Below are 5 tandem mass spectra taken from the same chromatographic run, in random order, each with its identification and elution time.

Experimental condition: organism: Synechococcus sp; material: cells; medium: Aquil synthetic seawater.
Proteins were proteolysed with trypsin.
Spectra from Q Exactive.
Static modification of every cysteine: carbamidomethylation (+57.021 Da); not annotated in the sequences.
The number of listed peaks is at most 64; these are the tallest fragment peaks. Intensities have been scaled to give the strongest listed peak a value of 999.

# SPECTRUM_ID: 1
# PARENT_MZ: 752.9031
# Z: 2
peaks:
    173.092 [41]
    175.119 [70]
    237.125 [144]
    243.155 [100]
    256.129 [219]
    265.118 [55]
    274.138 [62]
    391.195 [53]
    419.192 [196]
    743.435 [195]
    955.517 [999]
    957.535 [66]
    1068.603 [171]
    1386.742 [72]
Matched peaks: 175.12 [y1+] | 743.44 [y6+] | 955.52 [y8+] | 1068.60 [y9+] | 173.09 [b2+] | 274.14 [b3+] | 256.13 [b3-H2O+] | 419.19 [b4-H2O+] | 237.13 [int TY-CO] | 265.12 [int TY]
ID: TATYLPDLVEVQR, very high
RT: 135.2 min

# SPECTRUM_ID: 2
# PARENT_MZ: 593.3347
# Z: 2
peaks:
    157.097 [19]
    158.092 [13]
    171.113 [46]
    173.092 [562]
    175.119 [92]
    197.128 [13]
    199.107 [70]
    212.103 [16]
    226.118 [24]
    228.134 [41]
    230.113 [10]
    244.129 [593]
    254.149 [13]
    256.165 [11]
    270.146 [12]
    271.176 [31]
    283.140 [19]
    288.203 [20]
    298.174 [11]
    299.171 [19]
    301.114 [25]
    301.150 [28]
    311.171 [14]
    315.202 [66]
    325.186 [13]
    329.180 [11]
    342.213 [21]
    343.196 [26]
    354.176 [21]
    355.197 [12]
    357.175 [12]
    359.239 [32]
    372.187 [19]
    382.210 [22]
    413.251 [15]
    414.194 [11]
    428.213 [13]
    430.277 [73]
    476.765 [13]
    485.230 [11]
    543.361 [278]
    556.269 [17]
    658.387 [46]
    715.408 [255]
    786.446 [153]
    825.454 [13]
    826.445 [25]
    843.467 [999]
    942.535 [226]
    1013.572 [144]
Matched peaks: 175.12 [y1+] | 288.20 [y2+] | 359.24 [y3+] | 430.28 [y4+] | 543.36 [y5+] | 658.39 [y6+] | 715.41 [y7+] | 786.45 [y8+] | 843.47 [y9+] | 942.54 [y10+] | 1013.57 [y11+] | 173.09 [b2+] | 244.13 [b3+] | 343.20 [b4+] | 158.09 [y1-NH3+] | 271.18 [y2-NH3+] | 342.21 [y3-NH3+] | 413.25 [y4-NH3+] | 825.45 [y9-H2O+] | 826.45 [y9-NH3+] | 226.12 [b3-H2O+] | 325.19 [b4-H2O+] | 382.21 [b5-H2O+] | 315.20 [a4+] | 157.10 [int VG] | 171.11 [int AV] | 228.13 [int AVG] | 256.17 [int IAA] | 299.17 [int AAVG] | 301.11 [int GAGD] | 357.18 [int AGDI]
ID: TAAVGAGDIAALR, very high
RT: 92.0 min

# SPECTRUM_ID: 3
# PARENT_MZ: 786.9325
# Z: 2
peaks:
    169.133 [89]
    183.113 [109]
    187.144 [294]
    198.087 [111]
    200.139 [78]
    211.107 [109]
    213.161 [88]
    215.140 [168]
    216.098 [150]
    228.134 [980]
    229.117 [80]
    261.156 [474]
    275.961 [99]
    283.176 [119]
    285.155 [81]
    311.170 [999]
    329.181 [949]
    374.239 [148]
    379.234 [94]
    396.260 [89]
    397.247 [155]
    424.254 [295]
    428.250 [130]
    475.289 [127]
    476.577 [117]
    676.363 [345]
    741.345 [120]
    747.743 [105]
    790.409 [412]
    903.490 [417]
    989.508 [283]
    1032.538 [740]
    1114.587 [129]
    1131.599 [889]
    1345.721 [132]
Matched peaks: 261.16 [y2+] | 374.24 [y3+] | 475.29 [y4+] | 676.36 [y6+] | 790.41 [y7+] | 903.49 [y8+] | 1032.54 [y9+] | 1131.60 [y10+] | 1345.72 [y12+] | 228.13 [b2+] | 329.18 [b3+] | 1114.59 [y10-NH3+] | 211.11 [b2-NH3+] | 311.17 [b3-H2O+] | 424.25 [b4-H2O+] | 200.14 [a2+] | 187.14 [int TI-CO] | 198.09 [int NT-H2O] | 213.16 [int IV] | 215.14 [int TI] | 216.10 [int NT] | 229.12 [int VE] | 428.25 [int NTIV]
ID: LNTIVELNSNTINK, very high
RT: 104.9 min

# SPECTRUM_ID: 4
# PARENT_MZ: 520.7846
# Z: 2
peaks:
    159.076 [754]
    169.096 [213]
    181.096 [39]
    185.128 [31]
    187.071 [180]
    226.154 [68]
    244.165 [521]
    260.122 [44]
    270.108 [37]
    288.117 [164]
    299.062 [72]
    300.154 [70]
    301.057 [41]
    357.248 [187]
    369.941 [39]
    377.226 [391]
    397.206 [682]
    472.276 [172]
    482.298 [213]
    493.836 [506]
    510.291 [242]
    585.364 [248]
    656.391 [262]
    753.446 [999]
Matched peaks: 244.17 [y2+] | 357.25 [y3+] | 472.28 [y4+] | 585.36 [y5+] | 656.39 [y6+] | 753.45 [y7+] | 377.23 [y7++] | 159.08 [b2+] | 288.12 [b3+] | 226.15 [y2-H2O+] | 270.11 [b3-H2O+] | 260.12 [a3+] | 169.10 [int PA] | 185.13 [int AL] | 187.07 [int GE] | 300.15 [int ALD] | 397.21 [int PALD] | 510.29 [int PALDL]
ID: TGEPALDLPK, very high
RT: 83.8 min

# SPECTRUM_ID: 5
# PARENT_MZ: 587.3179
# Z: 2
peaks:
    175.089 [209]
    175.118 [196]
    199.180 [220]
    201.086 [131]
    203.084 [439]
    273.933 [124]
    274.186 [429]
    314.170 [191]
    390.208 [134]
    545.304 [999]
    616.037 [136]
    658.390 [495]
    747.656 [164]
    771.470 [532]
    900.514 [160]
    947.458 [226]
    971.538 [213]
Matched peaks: 175.12 [y1+] | 274.19 [y2+] | 545.30 [y5+] | 658.39 [y6+] | 771.47 [y7+] | 900.51 [y8+] | 971.54 [y9+] | 203.08 [b2+] | 175.09 [a2+] | 201.09 [int AE] | 314.17 [int AEL]
ID: AMAELIAAEVR, very high
RT: 123.9 min